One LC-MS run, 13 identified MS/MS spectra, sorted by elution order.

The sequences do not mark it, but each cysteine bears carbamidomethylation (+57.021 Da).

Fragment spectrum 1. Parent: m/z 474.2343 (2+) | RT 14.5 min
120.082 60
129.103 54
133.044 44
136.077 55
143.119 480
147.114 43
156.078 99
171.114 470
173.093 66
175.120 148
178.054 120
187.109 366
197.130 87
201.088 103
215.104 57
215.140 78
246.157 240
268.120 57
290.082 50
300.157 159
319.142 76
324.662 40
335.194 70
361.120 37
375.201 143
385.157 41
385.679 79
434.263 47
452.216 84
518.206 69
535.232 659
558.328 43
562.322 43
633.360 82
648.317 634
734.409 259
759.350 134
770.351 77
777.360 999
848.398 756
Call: VAEICEAR
Match probability: 0.99
Molecular formula: C38H66N12O14S
Bonds covered: 7 of 7
Observed mass: 946.454 Da
Ion assignments: imm C(cam) at 133.044 | a2 at 143.119 | b2 at 171.114 | int. AE-CO at 173.093 | y1 at 175.120 | int. AE at 201.088 | y2 at 246.157 | y4 2+ at 268.120 | int. CE at 290.082 | b3 at 300.157 | y5 2+ at 324.662 | int. CEA at 361.120 | y3 at 375.201 | y4-NH3 at 518.206 | y4 at 535.232 | y5 at 648.317 | y6-H2O at 759.350 | y6 at 777.360 | y7 at 848.398
Likely interfering peptide: DVTAQVSTK [z=2] - y1 at 147.114 | b2 at 215.104 | y3 at 335.194 | y4 at 434.263 | y5 at 562.322 | y6 at 633.360 | y7 at 734.409

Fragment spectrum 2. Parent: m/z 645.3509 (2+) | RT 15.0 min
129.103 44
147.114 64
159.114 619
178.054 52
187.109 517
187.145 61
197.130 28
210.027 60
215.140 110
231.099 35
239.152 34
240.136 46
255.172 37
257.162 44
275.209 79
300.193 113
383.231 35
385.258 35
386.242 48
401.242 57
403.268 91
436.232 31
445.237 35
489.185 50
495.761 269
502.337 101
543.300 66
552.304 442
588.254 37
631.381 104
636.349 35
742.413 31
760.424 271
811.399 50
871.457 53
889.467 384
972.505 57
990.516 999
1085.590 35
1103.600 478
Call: SVITEEEVQKK
Match probability: 0.99
Molecular formula: C55H96N14O21
Bonds covered: 9 of 10
Observed mass: 1288.687 Da
Ion assignments: y1-H2O at 129.103 | y1 at 147.114 | a2 at 159.114 | b2 at 187.109 | int. IT-CO at 187.145 | int. IT-H2O at 197.130 | int. IT at 215.140 | int. TE at 231.099 | int. QK at 257.162 | y2 at 275.209 | b3 at 300.193 | b4-H2O at 383.231 | y3-H2O at 385.258 | y3-NH3 at 386.242 | b4 at 401.242 | y3 at 403.268 | y7-H2O 2+ at 436.232 | y7 2+ at 445.237 | int. TEEE at 489.185 | y8 2+ at 495.761 | y4 at 502.337 | y9-H2O 2+ at 543.300 | y9 2+ at 552.304 | y5 at 631.381 | prec-H2O 2+ at 636.349 | y6-H2O at 742.413 | y6 at 760.424 | y7-H2O at 871.457 | y7 at 889.467 | y8-H2O at 972.505 | y8 at 990.516 | y9-H2O at 1085.590 | y9 at 1103.600

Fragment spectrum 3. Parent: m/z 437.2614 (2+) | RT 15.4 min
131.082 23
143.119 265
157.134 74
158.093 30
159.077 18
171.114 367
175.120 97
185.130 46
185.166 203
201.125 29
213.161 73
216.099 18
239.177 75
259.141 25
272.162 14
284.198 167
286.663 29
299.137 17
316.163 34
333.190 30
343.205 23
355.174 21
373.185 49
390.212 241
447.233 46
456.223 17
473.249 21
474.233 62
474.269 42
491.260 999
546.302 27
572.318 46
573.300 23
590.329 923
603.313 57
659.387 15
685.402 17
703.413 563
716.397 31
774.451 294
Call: VAIVTGGTR
Match probability: 0.99
Molecular formula: C37H68N12O12
Bonds covered: 7 of 8
Observed mass: 872.508 Da
Ion assignments: int. TG-CO at 131.082 | a2 at 143.119 | int. AI-CO at 157.134 | y1-NH3 at 158.093 | int. TG at 159.077 | b2 at 171.114 | y1 at 175.120 | int. AI at 185.130 | int. IV-CO at 185.166 | int. VT at 201.125 | int. IV at 213.161 | int. TGG at 216.099 | y2-NH3 at 259.141 | b3 at 284.198 | y6-H2O 2+ at 286.663 | y3-NH3 at 316.163 | y3 at 333.190 | y7-H2O 2+ at 343.205 | y4-NH3 at 373.185 | y4 at 390.212 | y5-H2O at 473.249 | y5-NH3 at 474.233 | y5 at 491.260 | y6-H2O at 572.318 | y6-NH3 at 573.300 | y6 at 590.329 | y7-H2O at 685.402 | y7 at 703.413 | y8 at 774.451

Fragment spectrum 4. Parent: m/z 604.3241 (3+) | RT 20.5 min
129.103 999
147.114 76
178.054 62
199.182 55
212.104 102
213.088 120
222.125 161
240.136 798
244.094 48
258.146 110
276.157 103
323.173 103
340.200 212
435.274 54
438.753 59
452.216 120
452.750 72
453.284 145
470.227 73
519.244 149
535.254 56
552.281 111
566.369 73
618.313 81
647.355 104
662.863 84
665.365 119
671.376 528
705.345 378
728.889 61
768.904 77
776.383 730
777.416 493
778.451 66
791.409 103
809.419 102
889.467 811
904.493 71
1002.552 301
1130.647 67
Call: EKPDPNKIIASVNEEK
Match probability: 0.99
Molecular formula: C78H131N21O28
Bonds covered: 12 of 15
Observed mass: 1809.950 Da
Ion assignments: y1-H2O at 129.103 | y1 at 147.114 | int. PN at 212.104 | int. PD at 213.088 | b2-H2O at 240.136 | int. NE at 244.094 | b2 at 258.146 | y2 at 276.157 | int. PNK at 340.200 | b4-H2O at 452.216 | b8-H2O 2+ at 452.750 | int. PNKI at 453.284 | b4 at 470.227 | y4 at 519.244 | int. PDPNK at 552.281 | int. PNKII at 566.369 | y5 at 618.313 | y12-NH3 2+ at 662.863 | int. PDPNKI at 665.365 | y12 2+ at 671.376 | y6 at 705.345 | y13 2+ at 728.889 | y14-NH3 2+ at 768.904 | y7 at 776.383 | y14 2+ at 777.416 | b7-H2O at 791.409 | b7 at 809.419 | y8 at 889.467 | b8-H2O at 904.493 | y9 at 1002.552 | y10 at 1130.647

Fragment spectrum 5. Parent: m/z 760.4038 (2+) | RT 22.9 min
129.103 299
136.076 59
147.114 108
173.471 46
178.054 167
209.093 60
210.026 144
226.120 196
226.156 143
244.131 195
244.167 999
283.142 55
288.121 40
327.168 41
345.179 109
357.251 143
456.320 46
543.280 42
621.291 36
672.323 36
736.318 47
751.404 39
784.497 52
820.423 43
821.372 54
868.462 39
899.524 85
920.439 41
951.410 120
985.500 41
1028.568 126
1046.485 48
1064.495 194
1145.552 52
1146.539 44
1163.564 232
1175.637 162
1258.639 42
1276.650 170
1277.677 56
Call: DKTFEDTNIVIPK
Match probability: 0.99
Molecular formula: C68H110N16O23
Bonds covered: 10 of 12
Observed mass: 1518.793 Da
Ion assignments: y1-H2O at 129.103 | y1 at 147.114 | b2-H2O at 226.120 | y2-H2O at 226.156 | b2 at 244.131 | y2 at 244.167 | b3-H2O at 327.168 | b3 at 345.179 | y3 at 357.251 | y4 at 456.320 | b5 at 621.291 | b6 at 736.318 | prec-H2O 2+ at 751.404 | y7 at 784.497 | y8 at 899.524 | b8 at 951.410 | y9 at 1028.568 | b9-H2O at 1046.485 | b9 at 1064.495 | b10-H2O at 1145.552 | b10-NH3 at 1146.539 | b10 at 1163.564 | y10 at 1175.637 | b11-H2O at 1258.639 | b11 at 1276.650

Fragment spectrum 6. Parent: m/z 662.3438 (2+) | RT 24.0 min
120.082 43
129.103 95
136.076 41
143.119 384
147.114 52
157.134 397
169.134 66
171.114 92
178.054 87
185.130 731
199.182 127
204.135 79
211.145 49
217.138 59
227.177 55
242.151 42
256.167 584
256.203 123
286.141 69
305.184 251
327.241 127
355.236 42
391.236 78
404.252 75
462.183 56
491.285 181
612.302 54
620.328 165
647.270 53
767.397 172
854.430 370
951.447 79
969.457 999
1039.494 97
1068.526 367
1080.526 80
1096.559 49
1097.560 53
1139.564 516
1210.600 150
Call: LAAVDSFESVTGK
Match probability: 0.99
Molecular formula: C58H94N14O21
Bonds covered: 12 of 12
Observed mass: 1322.673 Da
Ion assignments: imm F at 120.082 | y1-H2O at 129.103 | int. AV-CO at 143.119 | y1 at 147.114 | a2 at 157.134 | int. AV at 171.114 | b2 at 185.130 | y2 at 204.135 | int. AAV at 242.151 | b3 at 256.167 | int. AVD at 286.141 | y3 at 305.184 | a4 at 327.241 | b4 at 355.236 | y4 at 404.252 | y5 at 491.285 | y6 at 620.328 | y7 at 767.397 | y8 at 854.430 | y9-H2O at 951.447 | y9 at 969.457 | y10 at 1068.526 | y11 at 1139.564 | y12 at 1210.600

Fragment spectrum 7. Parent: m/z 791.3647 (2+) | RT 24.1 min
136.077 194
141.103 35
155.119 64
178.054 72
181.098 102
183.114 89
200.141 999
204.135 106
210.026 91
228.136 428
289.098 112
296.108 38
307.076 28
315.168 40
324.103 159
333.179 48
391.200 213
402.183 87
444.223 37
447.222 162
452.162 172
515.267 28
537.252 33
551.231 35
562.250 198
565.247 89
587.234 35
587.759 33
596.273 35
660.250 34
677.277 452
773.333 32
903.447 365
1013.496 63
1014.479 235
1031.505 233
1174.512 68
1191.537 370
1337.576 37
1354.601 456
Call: NIYCQIIDDNEGK
Match probability: 0.99
Molecular formula: C66H104N18O25S
Bonds covered: 9 of 12
Observed mass: 1580.715 Da
Ion assignments: imm Y at 136.077 | a2 at 200.141 | y2 at 204.135 | b2 at 228.136 | int. CQ at 289.098 | int. YC-CO at 296.108 | y3-H2O at 315.168 | int. YC at 324.103 | y3 at 333.179 | b3 at 391.200 | int. CQI at 402.183 | y4 at 447.222 | int. YCQ at 452.162 | int. CQII at 515.267 | b4 at 551.231 | y5 at 562.250 | int. IYCQ at 565.247 | y10-NH3 2+ at 587.759 | y10 2+ at 596.273 | y6-NH3 at 660.250 | y6 at 677.277 | y7-NH3 at 773.333 | y8 at 903.447 | y9-H2O at 1013.496 | y9-NH3 at 1014.479 | y9 at 1031.505 | y10-NH3 at 1174.512 | y10 at 1191.537 | y11-NH3 at 1337.576 | y11 at 1354.601

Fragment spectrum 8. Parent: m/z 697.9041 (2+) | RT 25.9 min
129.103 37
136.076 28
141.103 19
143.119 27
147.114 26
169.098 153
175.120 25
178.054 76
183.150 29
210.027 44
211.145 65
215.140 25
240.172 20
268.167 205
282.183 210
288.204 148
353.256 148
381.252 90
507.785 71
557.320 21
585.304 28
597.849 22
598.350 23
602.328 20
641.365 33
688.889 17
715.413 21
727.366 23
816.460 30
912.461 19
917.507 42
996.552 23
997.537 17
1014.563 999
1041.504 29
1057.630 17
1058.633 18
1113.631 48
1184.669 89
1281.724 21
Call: IPAVPTTLQADLR
Match probability: 0.99
Molecular formula: C62H107N17O19
Bonds covered: 10 of 12
Observed mass: 1393.794 Da
Ion assignments: int. PA-CO at 141.103 | int. PA at 169.098 | y1 at 175.120 | a2 at 183.150 | b2 at 211.145 | int. TL at 215.140 | int. PAV at 268.167 | b3 at 282.183 | y2 at 288.204 | a4 at 353.256 | b4 at 381.252 | y9 2+ at 507.785 | y10 2+ at 557.320 | y5-NH3 at 585.304 | y5 at 602.328 | y12 2+ at 641.365 | y6 at 715.413 | y7 at 816.460 | y8 at 917.507 | y9-H2O at 996.552 | y9-NH3 at 997.537 | y9 at 1014.563 | y10 at 1113.631 | y11 at 1184.669 | y12 at 1281.724

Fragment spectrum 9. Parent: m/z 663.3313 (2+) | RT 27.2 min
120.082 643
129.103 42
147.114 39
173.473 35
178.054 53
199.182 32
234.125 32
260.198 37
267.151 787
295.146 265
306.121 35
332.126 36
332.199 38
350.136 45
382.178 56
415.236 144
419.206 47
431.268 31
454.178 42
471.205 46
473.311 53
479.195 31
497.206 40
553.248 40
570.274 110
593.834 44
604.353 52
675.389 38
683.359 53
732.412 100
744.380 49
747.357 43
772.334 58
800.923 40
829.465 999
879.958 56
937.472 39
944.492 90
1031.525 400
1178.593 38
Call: FFSDPGAMNVLK
Match probability: 0.99
Molecular formula: C61H92N14O17S
Bonds covered: 10 of 11
Observed mass: 1324.648 Da
Ion assignments: imm F at 120.082 | y1-H2O at 129.103 | y1 at 147.114 | y2 at 260.198 | a2 at 267.151 | b2 at 295.146 | int. FSD-H2O at 332.126 | int. FSD at 350.136 | b3 at 382.178 | y8 2+ at 415.236 | int. PGAMN at 471.205 | y4 at 473.311 | b4-H2O at 479.195 | b4 at 497.206 | int. PGAMNV at 570.274 | y5 at 604.353 | y6 at 675.389 | y7 at 732.412 | y8 at 829.465 | y9 at 944.492 | y10 at 1031.525 | y11 at 1178.593

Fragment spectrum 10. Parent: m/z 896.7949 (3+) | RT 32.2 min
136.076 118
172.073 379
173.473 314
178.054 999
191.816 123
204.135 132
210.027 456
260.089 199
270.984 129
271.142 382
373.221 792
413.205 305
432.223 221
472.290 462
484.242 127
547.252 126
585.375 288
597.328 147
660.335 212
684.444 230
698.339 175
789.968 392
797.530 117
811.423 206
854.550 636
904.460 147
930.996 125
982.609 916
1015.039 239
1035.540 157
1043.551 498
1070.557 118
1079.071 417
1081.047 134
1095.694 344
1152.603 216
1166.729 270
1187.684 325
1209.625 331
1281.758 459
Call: NGVNFAGPAPRPLDHLQMILDNNGK
Match probability: 0.90
Molecular formula: C117H186N36O35S
Bonds covered: 11 of 24
Observed mass: 2687.363 Da
Ion assignments: b2 at 172.073 | y2 at 204.135 | b3 at 271.142 | y4 at 432.223 | y5 at 547.252 | y6 at 660.335 | y8 at 904.460 | y16 2+ at 930.996 | b19 2+ at 1015.039 | y19 2+ at 1043.551 | y20-NH3 2+ at 1070.557 | y20 2+ at 1079.071 | y21 2+ at 1152.603 | y22 2+ at 1209.625
Likely interfering peptide: VDPSLDAIQGLVIVPTR [z=2] - y3 at 373.221 | y4 at 472.290 | y5 at 585.375 | y6 at 684.444 | b7 at 698.339 | y7 at 797.530 | b8 at 811.423 | y8 at 854.550 | y9 at 982.609 | y10 at 1095.694 | y11 at 1166.729 | y12 at 1281.758

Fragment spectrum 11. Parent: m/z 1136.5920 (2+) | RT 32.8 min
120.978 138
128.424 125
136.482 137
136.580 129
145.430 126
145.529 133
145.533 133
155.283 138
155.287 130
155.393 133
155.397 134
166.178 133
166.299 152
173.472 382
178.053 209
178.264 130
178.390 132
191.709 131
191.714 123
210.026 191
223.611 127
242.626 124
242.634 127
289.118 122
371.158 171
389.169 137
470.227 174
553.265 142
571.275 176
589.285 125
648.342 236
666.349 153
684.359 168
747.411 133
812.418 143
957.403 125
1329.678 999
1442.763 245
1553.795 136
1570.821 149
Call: TGETVTIQLPENEIVCDIIK
Match probability: 0.90
Molecular formula: C98H166N24O35S
Bonds covered: 7 of 19
Observed mass: 2271.169 Da
Ion assignments: b4-H2O at 371.158 | b4 at 389.169 | b5-H2O at 470.227 | b6-H2O at 571.275 | b6 at 589.285 | y5 at 648.342 | b7-H2O at 684.359 | y6 at 747.411 | b8-H2O at 812.418 | y11 at 1329.678 | y12 at 1442.763 | y13-NH3 at 1553.795 | y13 at 1570.821

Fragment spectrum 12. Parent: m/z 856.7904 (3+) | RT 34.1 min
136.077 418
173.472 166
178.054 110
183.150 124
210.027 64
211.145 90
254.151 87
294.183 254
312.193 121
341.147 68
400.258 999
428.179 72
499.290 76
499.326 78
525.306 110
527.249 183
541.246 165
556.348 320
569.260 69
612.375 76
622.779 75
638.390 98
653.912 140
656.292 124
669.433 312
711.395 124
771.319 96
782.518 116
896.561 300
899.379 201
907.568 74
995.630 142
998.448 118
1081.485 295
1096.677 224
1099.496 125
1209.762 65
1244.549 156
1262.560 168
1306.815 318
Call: SPQDVEDQVTYPLTVNLLGVPGVK
Match probability: 0.98
Molecular formula: C115H186N28O38
Bonds covered: 17 of 23
Observed mass: 2567.349 Da
Ion assignments: imm Y at 136.077 | int. PL-CO at 183.150 | int. PL at 211.145 | int. GVP at 254.151 | int. PLT-H2O at 294.183 | int. PLT at 312.193 | int. PQD at 341.147 | y4 at 400.258 | b4 at 428.179 | y5 at 499.326 | int. PLTVN at 525.306 | b5 at 527.249 | y6 at 556.348 | int. PQDVE at 569.260 | int. PLTVNL at 638.390 | y13 2+ at 653.912 | b6 at 656.292 | y7 at 669.433 | b7 at 771.319 | y8 at 782.518 | y9 at 896.561 | b8 at 899.379 | y10 at 995.630 | b9 at 998.448 | b10-H2O at 1081.485 | y11 at 1096.677 | b10 at 1099.496 | y12 at 1209.762 | b11-H2O at 1244.549 | b11 at 1262.560 | y13 at 1306.815

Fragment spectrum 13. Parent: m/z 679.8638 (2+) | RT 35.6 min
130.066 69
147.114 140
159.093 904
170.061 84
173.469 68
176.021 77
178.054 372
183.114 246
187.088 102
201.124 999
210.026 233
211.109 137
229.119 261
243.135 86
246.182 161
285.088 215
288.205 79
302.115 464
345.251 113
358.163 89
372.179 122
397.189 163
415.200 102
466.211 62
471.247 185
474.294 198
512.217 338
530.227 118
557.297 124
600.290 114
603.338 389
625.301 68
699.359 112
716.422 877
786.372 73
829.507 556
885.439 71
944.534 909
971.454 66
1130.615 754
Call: EVWDILEEVVK
Match probability: 0.99
Molecular formula: C63H99N13O20
Bonds covered: 9 of 10
Observed mass: 1357.713 Da
Ion assignments: y1 at 147.114 | imm W at 159.093 | a2 at 201.124 | b2-H2O at 211.109 | b2 at 229.119 | int. LE at 243.135 | y2 at 246.182 | int. WD at 302.115 | y3 at 345.251 | int. EEV at 358.163 | int. LEE at 372.179 | b3-H2O at 397.189 | b3 at 415.200 | int. DILE at 471.247 | y4 at 474.294 | b4-H2O at 512.217 | b4 at 530.227 | y9-NH3 2+ at 557.297 | y5 at 603.338 | b5-H2O at 625.301 | y6 at 716.422 | y7 at 829.507 | b7 at 885.439 | y8 at 944.534 | y9 at 1130.615

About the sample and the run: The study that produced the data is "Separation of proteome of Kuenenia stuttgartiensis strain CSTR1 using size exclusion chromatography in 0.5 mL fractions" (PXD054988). Taxon: Candidatus Kuenenia stuttgartensis. Sample details: run type: fraction series; strain: CSTR1; material: cell extract; extract: size exclusion fraction F3 (0.5 mL); fraction: F3. Proteolytic enzyme: trypsin. These are HCD spectra acquired on Orbitrap Fusion.